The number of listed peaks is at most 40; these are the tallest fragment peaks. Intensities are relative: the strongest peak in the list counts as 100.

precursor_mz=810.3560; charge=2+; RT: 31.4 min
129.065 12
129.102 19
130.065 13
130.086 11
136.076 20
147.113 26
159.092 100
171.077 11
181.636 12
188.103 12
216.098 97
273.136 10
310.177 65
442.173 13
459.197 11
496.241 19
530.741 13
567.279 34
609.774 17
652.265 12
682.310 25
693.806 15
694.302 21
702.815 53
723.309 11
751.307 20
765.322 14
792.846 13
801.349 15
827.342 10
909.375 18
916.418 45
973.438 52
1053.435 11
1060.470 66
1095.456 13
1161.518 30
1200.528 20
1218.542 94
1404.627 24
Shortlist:
1) TNWGTSGPHDAGEYK 99%
Theoretical neutral mass: 1618.7012 Da | Error: -2.3 ppm | Backbone bonds with an ion: 12 of 14 | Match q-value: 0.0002 | Neutral mass: 1618.697 Da
Identified fragments: 147.113 -> y1 | 310.177 -> y2 | 496.241 -> y4 | 567.279 -> y5 | 682.310 -> y6 | 916.418 -> y8 | 973.438 -> y9 | 1060.470 -> y10 | 530.741 -> y10(2+) | 1161.518 -> y11 | 1218.542 -> y12 | 609.774 -> y12(2+) | 1404.627 -> y13 | 702.815 -> y13(2+) | 216.098 -> b2 | 459.197 -> b4 | 801.349 -> b8 | 1053.435 -> b10 | 129.102 -> y1-18 | 130.086 -> y1-17 | 1200.528 -> y12-18 | 693.806 -> y13-18(2+) | 694.302 -> y13-17(2+) | 442.173 -> b4-17 | 188.103 -> a2 | 129.065 -> AG internal | 136.076 -> immonium Y | 159.092 -> immonium W

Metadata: Organism(s): Arabidopsis thaliana. The study asks how light and the E3 ligase COP1 control intron retention and nuclear detainment of intron-retained transcripts through the spliceosome during Arabidopsis seedling photomorphogenesis. For this proteomics part, tagged dominant cop1-6 suppressor proteins (DCS1–DCS6) were immunoprecipitated from overexpression lines, and co-purified proteins were identified to define the DCS interactomes and their links to the spliceosome. Experimental condition: genotype: DCS3 overexpression (HA tag); treatment: immunoprecipitation bait DCS3 (HA tag). The digest was prepared with trypsin. Note that the data were acquired on Orbitrap Fusion with HCD fragmentation.